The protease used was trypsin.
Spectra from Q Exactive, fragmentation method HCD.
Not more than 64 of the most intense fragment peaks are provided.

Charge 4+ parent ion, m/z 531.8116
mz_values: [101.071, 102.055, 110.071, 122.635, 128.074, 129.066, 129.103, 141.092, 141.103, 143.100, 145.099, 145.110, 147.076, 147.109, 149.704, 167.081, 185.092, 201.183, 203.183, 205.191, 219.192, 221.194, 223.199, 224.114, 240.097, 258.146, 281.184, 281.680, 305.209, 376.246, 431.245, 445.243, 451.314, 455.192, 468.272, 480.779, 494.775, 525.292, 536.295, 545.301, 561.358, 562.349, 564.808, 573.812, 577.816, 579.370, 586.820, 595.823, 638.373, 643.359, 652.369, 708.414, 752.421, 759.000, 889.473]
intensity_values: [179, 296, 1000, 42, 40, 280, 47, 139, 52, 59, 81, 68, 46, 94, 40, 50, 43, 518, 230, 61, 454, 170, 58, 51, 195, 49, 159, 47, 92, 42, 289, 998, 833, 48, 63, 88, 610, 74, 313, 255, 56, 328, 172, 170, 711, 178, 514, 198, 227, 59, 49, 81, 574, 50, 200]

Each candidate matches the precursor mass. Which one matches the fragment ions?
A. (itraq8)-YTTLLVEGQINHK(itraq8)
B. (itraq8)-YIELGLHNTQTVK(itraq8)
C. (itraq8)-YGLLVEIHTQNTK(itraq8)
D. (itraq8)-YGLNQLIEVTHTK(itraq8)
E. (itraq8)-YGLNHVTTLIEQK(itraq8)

Choice E, (itraq8)-YGLNHVTTLIEQK(itraq8).

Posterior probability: 99%
Fragment matches: 110.071 (immonium H), 445.243 (b5^2), 451.314 (y1), 494.775 (b6^2), 752.421 (b4), 586.820 (b8-H2O^2), 562.349 (y2-NH3), 536.295 (b7-H2O^2), 102.055 (immonium E), 545.301 (b7^2), 638.373 (b3), 889.473 (b5), 595.823 (b8^2), 101.071 (immonium Q), 579.370 (y2), 305.209 (tag ion), 708.414 (y3), 525.292 (b2), 468.272 (b1), 643.359 (b9-H2O^2), 561.358 (y2-H2O), 652.369 (b9^2), 281.680 (y2-NH3^2)